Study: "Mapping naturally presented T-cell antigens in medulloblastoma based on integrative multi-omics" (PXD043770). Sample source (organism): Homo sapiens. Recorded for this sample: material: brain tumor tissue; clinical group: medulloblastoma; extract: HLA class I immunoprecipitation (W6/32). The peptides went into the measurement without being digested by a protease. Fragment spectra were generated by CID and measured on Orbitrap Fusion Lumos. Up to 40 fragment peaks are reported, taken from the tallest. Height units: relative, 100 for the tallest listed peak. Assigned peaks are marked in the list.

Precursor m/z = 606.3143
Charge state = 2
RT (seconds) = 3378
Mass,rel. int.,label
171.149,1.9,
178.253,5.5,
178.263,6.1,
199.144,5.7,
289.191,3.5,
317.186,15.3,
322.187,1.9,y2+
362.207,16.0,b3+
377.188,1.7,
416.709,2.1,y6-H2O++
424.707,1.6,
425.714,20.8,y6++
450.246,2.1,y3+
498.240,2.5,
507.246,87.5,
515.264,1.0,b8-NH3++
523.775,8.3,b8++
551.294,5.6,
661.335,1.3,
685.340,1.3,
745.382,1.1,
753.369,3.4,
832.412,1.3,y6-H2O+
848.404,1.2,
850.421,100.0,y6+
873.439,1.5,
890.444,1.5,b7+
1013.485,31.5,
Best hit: FTIDVWQRF
Assignment confidence: fairly high
Modifications: none
Chemical formula: C59H82N14O14
Calculated mass: 1210.6135 Da
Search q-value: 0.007
Source protein: Sodium/glucose cotransporter 4 (SLC5A9, Q2M3M2)
Protein positions: 409-417
Organism: Homo sapiens
Stretches of unproven order: F1-I3, D4-W6